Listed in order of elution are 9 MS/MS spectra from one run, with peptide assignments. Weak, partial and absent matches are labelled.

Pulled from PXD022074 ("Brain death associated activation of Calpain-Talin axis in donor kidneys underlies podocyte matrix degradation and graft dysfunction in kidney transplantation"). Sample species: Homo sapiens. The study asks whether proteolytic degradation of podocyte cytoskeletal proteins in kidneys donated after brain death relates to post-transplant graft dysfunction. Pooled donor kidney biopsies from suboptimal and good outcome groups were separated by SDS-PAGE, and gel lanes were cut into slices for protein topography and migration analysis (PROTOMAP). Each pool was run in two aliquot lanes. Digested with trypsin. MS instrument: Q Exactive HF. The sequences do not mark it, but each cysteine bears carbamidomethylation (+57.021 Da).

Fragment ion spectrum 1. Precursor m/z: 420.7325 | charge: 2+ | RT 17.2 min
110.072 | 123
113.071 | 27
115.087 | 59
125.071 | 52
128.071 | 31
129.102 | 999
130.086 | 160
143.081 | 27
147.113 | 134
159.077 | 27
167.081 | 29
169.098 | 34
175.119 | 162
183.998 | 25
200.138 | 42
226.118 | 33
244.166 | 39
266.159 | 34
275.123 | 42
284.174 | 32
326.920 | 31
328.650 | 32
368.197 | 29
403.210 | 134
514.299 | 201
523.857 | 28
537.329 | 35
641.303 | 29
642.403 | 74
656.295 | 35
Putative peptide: no peptide assigned
Precursor neutral mass: 839.450 Da

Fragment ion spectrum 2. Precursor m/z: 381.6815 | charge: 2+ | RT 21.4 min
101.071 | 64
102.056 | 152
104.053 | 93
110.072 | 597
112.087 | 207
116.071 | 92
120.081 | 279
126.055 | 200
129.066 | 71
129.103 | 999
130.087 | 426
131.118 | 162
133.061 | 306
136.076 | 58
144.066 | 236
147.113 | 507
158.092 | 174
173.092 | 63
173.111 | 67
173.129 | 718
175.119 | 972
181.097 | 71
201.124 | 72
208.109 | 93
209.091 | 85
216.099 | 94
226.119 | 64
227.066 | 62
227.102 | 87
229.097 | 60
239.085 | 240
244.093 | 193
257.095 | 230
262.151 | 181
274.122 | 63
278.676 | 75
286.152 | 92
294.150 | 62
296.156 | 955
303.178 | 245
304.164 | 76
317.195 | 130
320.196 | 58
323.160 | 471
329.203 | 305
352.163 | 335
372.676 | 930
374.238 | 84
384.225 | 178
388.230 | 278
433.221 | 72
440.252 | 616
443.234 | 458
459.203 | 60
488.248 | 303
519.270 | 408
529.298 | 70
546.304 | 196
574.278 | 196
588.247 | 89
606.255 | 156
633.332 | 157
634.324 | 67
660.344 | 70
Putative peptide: DQMAAAR
Certainty: 55%
Could also be: something unlisted (prob. 45%)
Precursor neutral mass: 761.348 Da
Ions assigned:
  101.071 Q immonium
  104.053 M immonium
  112.087 R-17 immonium
  158.092 y1-17
  175.119 y1
  216.099 a2
  227.066 b2-17
  244.093 b2
  274.122 internal MAA
  317.195 y3
  372.676 precursor-18(2+)
  388.230 y4
  519.270 y5
  588.247 b6

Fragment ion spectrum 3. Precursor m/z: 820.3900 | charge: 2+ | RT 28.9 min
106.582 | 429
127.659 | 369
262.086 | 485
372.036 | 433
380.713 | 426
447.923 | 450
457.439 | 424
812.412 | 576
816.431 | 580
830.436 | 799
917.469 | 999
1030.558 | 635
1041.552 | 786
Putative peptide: CTSNFLSPEKQNSK
Certainty: 90%
Precursor mass error: -1.1 ppm | Precursor neutral mass: 1638.765 Da | Order not shown by the fragments: C1-T2, S3-F5, P8-K14
Ions assigned:
  262.086 b2
  812.412 y7-18
  830.436 y7
  917.469 y8
  1030.558 y9

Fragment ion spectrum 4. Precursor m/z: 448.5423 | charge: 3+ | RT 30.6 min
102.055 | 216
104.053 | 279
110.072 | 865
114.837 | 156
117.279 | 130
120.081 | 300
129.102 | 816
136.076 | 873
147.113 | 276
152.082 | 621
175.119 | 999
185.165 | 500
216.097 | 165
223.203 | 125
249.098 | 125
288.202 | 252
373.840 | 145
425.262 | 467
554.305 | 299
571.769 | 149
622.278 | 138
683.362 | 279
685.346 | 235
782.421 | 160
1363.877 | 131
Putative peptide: no confident match
Precursor neutral mass: 1342.605 Da

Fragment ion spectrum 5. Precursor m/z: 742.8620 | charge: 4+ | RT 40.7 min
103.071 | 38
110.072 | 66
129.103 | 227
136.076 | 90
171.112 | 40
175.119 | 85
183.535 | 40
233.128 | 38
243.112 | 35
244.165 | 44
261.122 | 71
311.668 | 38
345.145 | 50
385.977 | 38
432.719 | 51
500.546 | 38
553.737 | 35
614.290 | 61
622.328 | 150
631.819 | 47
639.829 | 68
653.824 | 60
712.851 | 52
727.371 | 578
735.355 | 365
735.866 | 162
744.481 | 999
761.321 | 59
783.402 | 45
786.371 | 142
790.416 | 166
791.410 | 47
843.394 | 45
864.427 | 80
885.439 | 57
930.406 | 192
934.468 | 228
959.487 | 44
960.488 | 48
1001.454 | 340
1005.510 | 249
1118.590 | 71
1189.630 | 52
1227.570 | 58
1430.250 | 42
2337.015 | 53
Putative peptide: unknown
Precursor neutral mass: 2967.419 Da

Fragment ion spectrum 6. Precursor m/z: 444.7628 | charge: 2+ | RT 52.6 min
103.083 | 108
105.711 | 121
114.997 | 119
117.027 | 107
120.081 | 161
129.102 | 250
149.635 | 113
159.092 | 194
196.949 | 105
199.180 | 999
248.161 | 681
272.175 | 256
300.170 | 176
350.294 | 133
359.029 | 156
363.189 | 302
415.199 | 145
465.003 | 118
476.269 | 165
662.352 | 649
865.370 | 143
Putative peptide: LLWIDTK
Certainty: 90%
Precursor mass error: -0.7 ppm | Precursor neutral mass: 887.511 Da | Order not shown by the fragments: T6-K7
Ions assigned:
  129.102 y1-18
  159.092 W immonium
  199.180 a2
  248.161 y2
  272.175 internal LW-28
  300.170 internal LW
  363.189 y3
  415.199 internal WID
  476.269 y4
  662.352 y5

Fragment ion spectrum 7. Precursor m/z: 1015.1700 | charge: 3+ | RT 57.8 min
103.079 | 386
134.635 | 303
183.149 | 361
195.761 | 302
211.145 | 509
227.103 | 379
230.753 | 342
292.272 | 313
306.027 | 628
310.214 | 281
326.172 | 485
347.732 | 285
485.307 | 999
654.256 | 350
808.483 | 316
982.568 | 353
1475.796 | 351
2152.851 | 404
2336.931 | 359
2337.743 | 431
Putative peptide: not identified
Precursor neutral mass: 3042.488 Da

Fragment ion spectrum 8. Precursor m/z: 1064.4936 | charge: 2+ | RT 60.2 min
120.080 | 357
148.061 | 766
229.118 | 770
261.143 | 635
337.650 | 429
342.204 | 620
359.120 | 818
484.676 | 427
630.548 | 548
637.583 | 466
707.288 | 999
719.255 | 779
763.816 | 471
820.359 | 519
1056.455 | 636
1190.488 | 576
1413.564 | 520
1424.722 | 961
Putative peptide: none found
Precursor neutral mass: 2126.973 Da

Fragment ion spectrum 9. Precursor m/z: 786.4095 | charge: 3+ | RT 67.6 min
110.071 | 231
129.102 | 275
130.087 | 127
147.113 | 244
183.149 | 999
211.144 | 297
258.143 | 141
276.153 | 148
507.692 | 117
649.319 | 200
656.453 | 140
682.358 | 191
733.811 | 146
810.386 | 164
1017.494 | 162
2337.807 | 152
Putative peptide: LPIDENQLALEMNKVMELEK
Certainty: 90%
Precursor mass error: +2.1 ppm | Precursor neutral mass: 2356.207 Da | Order not shown by the fragments: L1-P2, D4-Q7, L8-A9, L10-V15, M16-L18
Ions assigned:
  129.102 y1-18
  130.087 y1-17
  147.113 y1
  183.149 a2
  211.144 b2
  258.143 y2-18
  276.153 y2
  649.319 y5
  682.358 y11(2+)
  810.386 b7
  1017.494 y17(2+)